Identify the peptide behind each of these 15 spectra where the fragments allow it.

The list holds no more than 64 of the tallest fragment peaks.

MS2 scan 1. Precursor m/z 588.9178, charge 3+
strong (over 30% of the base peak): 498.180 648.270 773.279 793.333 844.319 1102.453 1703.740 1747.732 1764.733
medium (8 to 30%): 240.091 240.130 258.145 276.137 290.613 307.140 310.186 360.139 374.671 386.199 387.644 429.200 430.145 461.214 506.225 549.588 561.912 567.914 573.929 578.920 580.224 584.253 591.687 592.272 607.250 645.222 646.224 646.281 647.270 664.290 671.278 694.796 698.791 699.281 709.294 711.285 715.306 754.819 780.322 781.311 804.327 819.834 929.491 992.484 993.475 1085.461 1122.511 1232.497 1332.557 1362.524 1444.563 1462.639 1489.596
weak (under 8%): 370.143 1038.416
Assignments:
- precursor, 1764.733
- b7, 844.319
- b4, 498.180
- y6, 793.333
- b6, 773.279
- y5-NH3, 647.270
- y7 2+, 461.214
- b5, 645.222
- y8, 992.484
- y12-NH3 2+, 754.819
- y5-H2O, 646.281
- y5, 664.290
- b11-H2O 2+, 671.278
- y2-NH3, 258.145
Ranking:
* QE[-18.0106]EEM[+15.9949]QAKEEEMQK | doubtful
* QEE[-18.0106]EM[+15.9949]QAKEEEMQK | doubtful
* QEEE[-18.0106]M[+15.9949]QAKEEEMQK | doubtful
Same sequence; the site is what is uncertain.
Measured neutral mass: 1763.732 Da

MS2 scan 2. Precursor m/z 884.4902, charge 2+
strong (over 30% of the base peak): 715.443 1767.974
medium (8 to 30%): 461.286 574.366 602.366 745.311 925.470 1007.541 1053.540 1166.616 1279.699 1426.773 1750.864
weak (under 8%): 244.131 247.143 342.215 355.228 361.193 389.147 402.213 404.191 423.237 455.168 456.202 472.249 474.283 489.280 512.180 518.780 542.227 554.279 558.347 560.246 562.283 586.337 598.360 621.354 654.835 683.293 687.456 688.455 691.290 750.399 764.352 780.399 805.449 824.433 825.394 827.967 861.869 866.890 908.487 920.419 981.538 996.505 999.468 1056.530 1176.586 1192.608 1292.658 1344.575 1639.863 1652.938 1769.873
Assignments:
- precursor, 1767.974
- b6, 715.443
- y10, 1166.616
- y9, 1053.540
- b5, 602.366
- y12, 1426.773
- y11, 1279.699
- b4, 489.280
- y14, 1652.938
Ranking:
* DLLFILTAKYNAC[+57.0215]IL | leaning
Measured neutral mass: 1766.966 Da

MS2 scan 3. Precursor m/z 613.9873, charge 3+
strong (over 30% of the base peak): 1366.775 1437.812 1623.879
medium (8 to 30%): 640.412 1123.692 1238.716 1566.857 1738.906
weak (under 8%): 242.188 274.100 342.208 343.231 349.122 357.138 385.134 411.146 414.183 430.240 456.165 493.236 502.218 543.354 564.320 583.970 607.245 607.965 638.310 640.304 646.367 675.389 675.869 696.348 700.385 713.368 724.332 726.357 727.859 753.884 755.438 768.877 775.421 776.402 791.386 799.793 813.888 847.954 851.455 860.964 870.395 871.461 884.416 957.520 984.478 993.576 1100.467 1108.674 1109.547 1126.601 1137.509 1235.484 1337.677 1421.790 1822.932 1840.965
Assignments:
- y15, 1623.879
- y13, 1437.812
- y12, 1366.775
- y6, 640.412
- y16, 1738.906
- y11, 1238.716
- y14, 1566.857
- y10, 1123.692
- b12-H2O 2+, 640.304
- b4-H2O, 385.134
- y5, 543.354
- b3, 274.100
- y7, 755.438
- y14-NH3 2+, 775.421
- y9-NH3, 993.576
Ranking:
* TDGEAQDIVRDPAIALR | leaning
* TDGEAQDIVRDPALALR | doubtful
Leucine and isoleucine cannot be told apart here.
Measured neutral mass: 1838.940 Da

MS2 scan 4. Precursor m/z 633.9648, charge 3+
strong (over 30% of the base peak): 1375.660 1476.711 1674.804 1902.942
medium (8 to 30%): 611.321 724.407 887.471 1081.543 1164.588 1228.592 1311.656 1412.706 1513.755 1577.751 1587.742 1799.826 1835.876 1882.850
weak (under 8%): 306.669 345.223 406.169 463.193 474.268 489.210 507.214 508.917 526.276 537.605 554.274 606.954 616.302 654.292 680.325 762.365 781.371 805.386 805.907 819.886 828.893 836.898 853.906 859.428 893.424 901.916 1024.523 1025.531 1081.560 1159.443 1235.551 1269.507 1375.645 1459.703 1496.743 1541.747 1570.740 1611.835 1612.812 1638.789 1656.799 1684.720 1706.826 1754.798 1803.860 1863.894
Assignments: no assignments
Ranking: no confident match
Measured neutral mass: 1898.873 Da

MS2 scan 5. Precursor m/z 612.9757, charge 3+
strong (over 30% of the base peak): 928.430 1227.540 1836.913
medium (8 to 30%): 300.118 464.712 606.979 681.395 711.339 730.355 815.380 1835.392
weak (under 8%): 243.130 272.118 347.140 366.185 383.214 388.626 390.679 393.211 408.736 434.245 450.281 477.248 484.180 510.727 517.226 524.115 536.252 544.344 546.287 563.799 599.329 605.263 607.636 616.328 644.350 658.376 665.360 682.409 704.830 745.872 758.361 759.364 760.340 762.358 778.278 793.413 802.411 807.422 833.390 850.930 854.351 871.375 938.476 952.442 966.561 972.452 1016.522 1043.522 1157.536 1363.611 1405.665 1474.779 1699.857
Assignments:
- precursor, 1836.913
- precursor-H2O 3+, 606.979
- y6, 681.395
- b6, 711.339
- y14, 1699.857
- b12-NH3 2+, 759.364
- y7 2+, 434.245
- b7, 871.375
- y9 2+, 563.799
- b8-H2O, 952.442
- y5, 544.344
- b4, 477.248
- y8, 966.561
Ranking:
* HPELAYC[+57.0215]VWHIQVGK | fairly confident
Calculated mass: 1835.9141 Da | Mass error: -4.8 ppm | Share of listed intensity explained: 23% | Organism: Mus musculus | Measured neutral mass: 1835.905 Da | Peptide ends: one end was not made by the enzyme

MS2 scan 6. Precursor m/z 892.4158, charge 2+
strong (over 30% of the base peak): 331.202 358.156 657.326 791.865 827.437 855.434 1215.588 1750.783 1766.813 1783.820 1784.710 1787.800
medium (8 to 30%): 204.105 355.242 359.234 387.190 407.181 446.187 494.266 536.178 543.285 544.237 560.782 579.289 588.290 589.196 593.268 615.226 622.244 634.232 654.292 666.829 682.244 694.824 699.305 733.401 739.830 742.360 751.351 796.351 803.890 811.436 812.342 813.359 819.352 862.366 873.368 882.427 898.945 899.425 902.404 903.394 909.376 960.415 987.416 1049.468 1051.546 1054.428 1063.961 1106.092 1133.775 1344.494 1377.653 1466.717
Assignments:
- precursor, 1783.820
- y6, 657.326
- b8-H2O, 909.376
- b6, 699.305
- y12, 1377.653
- y5, 543.285
Ranking:
* TTGFYQ[+0.9840]NNSLNVGPDR | doubtful
* TTGFYQN[+0.9840]NSLNVGPDR | doubtful
* TTGFYQNN[+0.9840]SLNVGPDR | doubtful
Same sequence; the site is what is uncertain.
Measured neutral mass: 1782.817 Da

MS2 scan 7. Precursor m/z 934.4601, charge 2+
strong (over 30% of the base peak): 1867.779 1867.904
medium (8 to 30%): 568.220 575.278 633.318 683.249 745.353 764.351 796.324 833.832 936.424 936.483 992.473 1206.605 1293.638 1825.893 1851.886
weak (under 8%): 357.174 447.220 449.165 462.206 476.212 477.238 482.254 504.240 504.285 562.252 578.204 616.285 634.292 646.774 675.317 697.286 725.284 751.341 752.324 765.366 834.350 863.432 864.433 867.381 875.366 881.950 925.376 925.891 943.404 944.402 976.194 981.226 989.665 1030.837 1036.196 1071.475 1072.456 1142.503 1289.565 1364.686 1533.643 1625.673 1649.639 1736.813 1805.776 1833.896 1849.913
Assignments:
- precursor, 1867.904
- y8, 992.473
- y6, 764.351
- y10, 1206.605
- b5, 575.278
- b7-H2O, 745.353
- y11, 1293.638
- y5, 633.318
- y5-NH3, 616.285
- b4, 504.240
- y15-H2O, 1736.813
- b3, 357.174
- y7, 863.432
- y12, 1364.686
- y4, 504.285
Ranking:
* LQDFASTIEVMEEGK[+43.0058]K | leaning
* LQDFASTIEVMEEGKK[+43.0058] | doubtful
Same sequence; the site is what is uncertain.
Organism: Mus musculus | Measured neutral mass: 1866.906 Da

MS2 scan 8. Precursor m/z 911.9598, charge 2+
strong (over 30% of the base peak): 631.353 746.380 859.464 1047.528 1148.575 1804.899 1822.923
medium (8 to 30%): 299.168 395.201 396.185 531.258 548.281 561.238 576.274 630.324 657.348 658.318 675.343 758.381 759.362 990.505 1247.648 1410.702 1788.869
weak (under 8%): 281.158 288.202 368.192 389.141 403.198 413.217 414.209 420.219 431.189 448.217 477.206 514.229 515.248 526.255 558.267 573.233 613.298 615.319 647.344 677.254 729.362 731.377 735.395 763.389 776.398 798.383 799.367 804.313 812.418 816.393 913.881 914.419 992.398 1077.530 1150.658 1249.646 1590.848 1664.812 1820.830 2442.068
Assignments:
- y7, 746.380
- y11, 1148.575
- y10, 1047.528
- y8, 859.464
- y6, 631.353
- precursor, 1822.923
- b6-NH3, 658.318
- y12, 1247.648
- b5, 576.274
- b4-NH3, 396.185
- a5, 548.281
- b3, 299.168
- y9, 990.505
- b6, 675.343
- y13, 1410.702
- b7-NH3, 759.362
- b6-H2O, 657.348
- b4-H2O, 395.201
- b7-H2O, 758.381
- y7-NH3, 729.362
- y15 2+, 798.383
- b5-H2O, 558.267
- b8-NH3, 816.393
- y2, 288.202
- b3-H2O, 281.158
- b7, 776.398
- internal VANY, 448.217
- b10, 1077.530
- b4, 413.217
- y12-H2O 2+, 615.319
Ranking:
* QVANYVTGMIN[+0.9840]GNTAIR | confident
Calculated mass: 1821.9043 Da | Mass error: +0.4 ppm | Share of listed intensity explained: 72% | Organism: Mus musculus | Measured neutral mass: 1821.905 Da

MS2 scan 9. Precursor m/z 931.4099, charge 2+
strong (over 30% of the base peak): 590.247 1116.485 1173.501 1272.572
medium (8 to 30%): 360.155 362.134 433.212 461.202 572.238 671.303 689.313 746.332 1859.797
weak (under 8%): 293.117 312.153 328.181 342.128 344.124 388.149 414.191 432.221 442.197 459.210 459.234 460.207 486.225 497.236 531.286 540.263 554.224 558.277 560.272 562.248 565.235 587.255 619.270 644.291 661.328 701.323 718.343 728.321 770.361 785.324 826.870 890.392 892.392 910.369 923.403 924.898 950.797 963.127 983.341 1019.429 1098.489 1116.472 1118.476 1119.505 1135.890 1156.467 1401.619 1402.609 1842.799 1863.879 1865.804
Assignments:
- y11, 1173.501
- y12, 1272.572
- y10, 1116.485
- b5, 590.247
- b6, 689.313
- b4, 461.202
- b3, 362.134
- b6-H2O, 671.303
- a4, 433.212
- b5-H2O, 572.238
- b7, 746.332
- y11 2+, 587.255
- a6, 661.328
- y8, 890.392
- y13, 1401.619
- y4, 432.221
- b7-H2O, 728.321
- internal PED, 342.128
- y11-NH3, 1156.467
- a7, 718.343
- y13 2+, 701.323
- y9, 1019.429
- y5, 531.286
- y10-H2O, 1098.489
- b3-H2O, 344.124
Ranking:
* TEMVEVGPEDDEVGAER | confident
Calculated mass: 1860.8047 Da | Mass error: +0.3 ppm | Share of listed intensity explained: 73% | Organism: Mus musculus | Measured neutral mass: 1860.805 Da | Peptide ends: one end was not made by the enzyme

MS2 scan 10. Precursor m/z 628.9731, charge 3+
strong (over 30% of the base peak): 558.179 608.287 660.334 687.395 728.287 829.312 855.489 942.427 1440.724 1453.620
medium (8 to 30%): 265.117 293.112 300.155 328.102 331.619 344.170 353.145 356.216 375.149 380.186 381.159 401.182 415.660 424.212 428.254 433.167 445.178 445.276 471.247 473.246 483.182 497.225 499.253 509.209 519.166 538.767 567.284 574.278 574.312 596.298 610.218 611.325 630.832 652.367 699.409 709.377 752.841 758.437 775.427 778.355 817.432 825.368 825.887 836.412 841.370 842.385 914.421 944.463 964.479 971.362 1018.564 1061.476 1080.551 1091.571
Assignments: no assignments
Ranking: unidentified
Measured neutral mass: 1883.897 Da

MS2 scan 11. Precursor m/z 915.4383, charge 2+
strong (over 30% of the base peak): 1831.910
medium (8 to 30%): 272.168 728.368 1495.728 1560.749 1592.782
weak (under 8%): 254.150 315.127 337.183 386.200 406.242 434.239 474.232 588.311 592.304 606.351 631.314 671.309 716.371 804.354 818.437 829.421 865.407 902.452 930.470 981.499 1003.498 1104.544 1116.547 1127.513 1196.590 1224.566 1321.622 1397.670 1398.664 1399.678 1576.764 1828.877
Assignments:
- y7, 818.437
- y8, 981.499
- y12-H2O isotope, 1399.678
- y10, 1196.590
- b4, 315.127
- y12-H2O, 1398.664
Ranking:
* GAN[+0.9840]AVGYTNYPDNVVFK | fairly confident
Calculated mass: 1828.8632 Da | Mass error: -0.6 ppm | Share of listed intensity explained: 5% | Measured neutral mass: 1828.862 Da

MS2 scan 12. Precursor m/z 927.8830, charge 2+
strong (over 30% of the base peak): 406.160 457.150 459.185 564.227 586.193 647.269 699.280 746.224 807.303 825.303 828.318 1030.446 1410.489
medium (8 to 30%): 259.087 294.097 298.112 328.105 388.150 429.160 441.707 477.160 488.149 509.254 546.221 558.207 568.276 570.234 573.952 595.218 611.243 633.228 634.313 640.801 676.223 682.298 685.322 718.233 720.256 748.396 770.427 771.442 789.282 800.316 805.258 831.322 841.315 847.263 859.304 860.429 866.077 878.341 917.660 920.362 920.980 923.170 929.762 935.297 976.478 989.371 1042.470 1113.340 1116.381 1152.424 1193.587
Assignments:
- b12, 1410.489
- b7, 825.303
- b7-H2O, 807.303
- internal PDDEE, 586.193
- internal PDDEEI, 699.280
- internal PDDE, 457.150
- b5, 564.227
- b4-H2O, 459.185
- b3, 406.160
- b6-H2O, 647.269
- y9, 1030.446
- b3-H2O, 388.150
- b10, 1152.424
- b5-H2O, 546.221
- b2, 259.087
Ranking:
* EEFASTC[+57.0215]PDDEEIELA | fairly confident
Calculated mass: 1853.7513 Da | Mass error: +0.1 ppm | Share of listed intensity explained: 43% | Organism: Mus musculus | Measured neutral mass: 1853.751 Da | Peptide ends: one end was not made by the enzyme

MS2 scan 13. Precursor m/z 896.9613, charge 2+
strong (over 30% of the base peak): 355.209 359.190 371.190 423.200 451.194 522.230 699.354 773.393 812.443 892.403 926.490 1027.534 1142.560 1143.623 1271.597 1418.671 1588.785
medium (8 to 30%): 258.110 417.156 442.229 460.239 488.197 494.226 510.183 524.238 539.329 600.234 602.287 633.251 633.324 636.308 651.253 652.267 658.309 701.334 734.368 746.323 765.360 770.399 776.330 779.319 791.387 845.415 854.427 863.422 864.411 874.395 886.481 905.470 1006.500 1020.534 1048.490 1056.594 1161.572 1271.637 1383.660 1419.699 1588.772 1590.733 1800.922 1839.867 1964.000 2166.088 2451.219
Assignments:
- a4, 423.200
- b4, 451.194
- y11, 1143.623
- y7, 773.393
- b5, 522.230
- y3, 359.190
- y4, 460.239
- y10, 1056.594
- y4-H2O, 442.229
- b6-NH3, 633.251
- b8-H2O, 776.330
- y8, 886.481
- b10, 1020.534
Ranking:
* [+26.0157]-FGGYAQSGLLAEITPDK | fairly confident
Calculated mass: 1791.9043 Da | Mass error: +2.1 ppm | Share of listed intensity explained: 29% | Organism: Escherichia coli | Measured neutral mass: 1791.908 Da

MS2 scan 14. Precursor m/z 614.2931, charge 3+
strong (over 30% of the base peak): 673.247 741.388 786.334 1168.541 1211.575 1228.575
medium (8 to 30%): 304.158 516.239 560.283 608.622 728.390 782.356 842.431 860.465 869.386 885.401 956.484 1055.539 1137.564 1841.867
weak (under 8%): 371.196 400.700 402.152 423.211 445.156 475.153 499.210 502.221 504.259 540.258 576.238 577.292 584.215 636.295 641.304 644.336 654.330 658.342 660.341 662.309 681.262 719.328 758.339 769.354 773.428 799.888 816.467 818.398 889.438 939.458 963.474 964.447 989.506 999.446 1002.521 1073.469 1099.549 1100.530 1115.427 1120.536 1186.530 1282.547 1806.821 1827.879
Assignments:
- b6, 673.247
- b7, 786.334
- y6, 741.388
- y4, 516.239
- y8, 956.484
- y2, 304.158
- y9, 1055.539
- y7, 842.431
- precursor-NH3 3+, 608.622
- b8, 885.401
- y14-NH3 2+, 782.356
- b9, 999.446
- y6 2+, 371.196
- y8-NH3, 939.458
- b12-H2O 2+, 654.330
- y5, 644.336
- a7, 758.339
- y4-NH3, 499.210
- b5, 576.238
- b14 2+, 769.354
Ranking:
* M[+15.9949]LDAED[-18.0106]IVNTPKPDER | tentative
* M[+15.9949]LD[-18.0106]AEDIVNTPKPDER | doubtful
* M[+15.9949]LDAE[-18.0106]DIVNTPKPDER | doubtful
Same sequence; the site is what is uncertain.
Organism: Mus musculus | Measured neutral mass: 1839.857 Da

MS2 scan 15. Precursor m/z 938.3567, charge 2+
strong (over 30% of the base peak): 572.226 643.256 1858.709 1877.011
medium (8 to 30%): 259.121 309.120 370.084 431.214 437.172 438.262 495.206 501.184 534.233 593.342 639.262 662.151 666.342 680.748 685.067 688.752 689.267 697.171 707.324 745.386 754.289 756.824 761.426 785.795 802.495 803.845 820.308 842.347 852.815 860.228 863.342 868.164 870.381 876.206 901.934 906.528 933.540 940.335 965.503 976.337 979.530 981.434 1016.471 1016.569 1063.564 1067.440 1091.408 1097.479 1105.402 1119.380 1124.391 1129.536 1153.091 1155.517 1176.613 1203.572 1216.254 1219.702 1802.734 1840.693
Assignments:
- b6, 754.289
- b5, 639.262
- y10-NH3, 1105.402
- y8-H2O, 976.337
Ranking:
* WASFM[+15.9949]DAGVEQDDMEE | tentative
* W[+15.9949]ASFMDAGVEQDDMEE | doubtful
Same sequence; the site is what is uncertain.
Measured neutral mass: 1874.699 Da

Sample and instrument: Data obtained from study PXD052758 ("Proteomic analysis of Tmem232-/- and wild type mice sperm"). Taxon: Mus musculus. Sperm lysed in 8 M urea with protease inhibitors, sonicated, BCA-quantified, trypsin-digested, TMT-labelled; UPLC coupled to timsTOF Pro; MaxQuant search against UniProt mouse. The proteins were cleaved with trypsin. Spectrometer: timsTOF Pro. Charge deconvolution was applied to those fragments whose charge was readable.